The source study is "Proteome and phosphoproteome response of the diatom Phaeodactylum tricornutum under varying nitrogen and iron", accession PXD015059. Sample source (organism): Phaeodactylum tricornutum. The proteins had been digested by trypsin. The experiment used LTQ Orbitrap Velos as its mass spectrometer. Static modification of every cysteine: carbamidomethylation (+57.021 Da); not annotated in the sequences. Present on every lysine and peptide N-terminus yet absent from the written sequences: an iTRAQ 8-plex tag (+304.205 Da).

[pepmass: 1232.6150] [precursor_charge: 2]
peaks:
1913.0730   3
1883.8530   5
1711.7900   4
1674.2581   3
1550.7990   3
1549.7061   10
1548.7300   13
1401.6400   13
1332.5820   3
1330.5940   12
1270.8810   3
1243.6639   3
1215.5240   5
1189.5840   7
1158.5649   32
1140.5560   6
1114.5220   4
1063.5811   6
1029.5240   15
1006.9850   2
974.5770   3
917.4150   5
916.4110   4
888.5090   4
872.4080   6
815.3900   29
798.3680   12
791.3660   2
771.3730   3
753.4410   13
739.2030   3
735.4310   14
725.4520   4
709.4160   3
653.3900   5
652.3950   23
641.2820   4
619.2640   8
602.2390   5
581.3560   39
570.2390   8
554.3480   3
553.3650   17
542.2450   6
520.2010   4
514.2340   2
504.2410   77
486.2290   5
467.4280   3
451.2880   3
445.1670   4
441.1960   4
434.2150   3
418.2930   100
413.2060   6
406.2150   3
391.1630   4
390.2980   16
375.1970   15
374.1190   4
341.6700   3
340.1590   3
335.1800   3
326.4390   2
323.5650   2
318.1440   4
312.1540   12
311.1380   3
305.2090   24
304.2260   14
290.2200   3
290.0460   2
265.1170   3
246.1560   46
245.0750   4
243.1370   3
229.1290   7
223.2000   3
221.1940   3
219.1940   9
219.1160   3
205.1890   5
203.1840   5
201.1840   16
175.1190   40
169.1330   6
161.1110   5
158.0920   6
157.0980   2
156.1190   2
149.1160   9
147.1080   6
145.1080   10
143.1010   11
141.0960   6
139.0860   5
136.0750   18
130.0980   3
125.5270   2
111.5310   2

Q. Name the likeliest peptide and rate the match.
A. LYATYFAGDELTPVDEEAR
Assignment confidence: high, 99%
Runners-up: nothing close

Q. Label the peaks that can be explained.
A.
  136.0750 immonium Y
  158.0920 y1-NH3
  175.1190 y1
  229.1290 y2-NH3
  245.0750 int DE
  246.1560 y2
  265.1170 int TY
  311.1380 int YF
  312.1540 int PVD
  374.1190 int DEE
  375.1970 y3
  390.2980 a1
  391.1630 int FAGD
  418.2930 b1
  441.1960 int PVDE
  486.2290 y4-H2O
  504.2410 y4
  553.3650 a2
  570.2390 int PVDEE
  581.3560 b2
  602.2390 y5-NH3
  619.2640 y5
  652.3950 b3
  725.4520 a4
  735.4310 b4-H2O
  753.4410 b4
  798.3680 y7-NH3
  815.3900 y7
  1029.5240 y9
  1063.5811 b6
  1140.5560 y10-H2O
  1158.5649 y10
  1330.5940 y12
  1401.6400 y13
  1548.7300 y14
  1711.7900 y15
  1883.8530 y17

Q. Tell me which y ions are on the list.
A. y1, y2, y3, y4, y5, y7, y9, y10, y12, y13, y14, y15 and y17.

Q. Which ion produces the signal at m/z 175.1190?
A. The peak at m/z 175.1190 is the ion y1, which here means the last residue (R), charge 1+.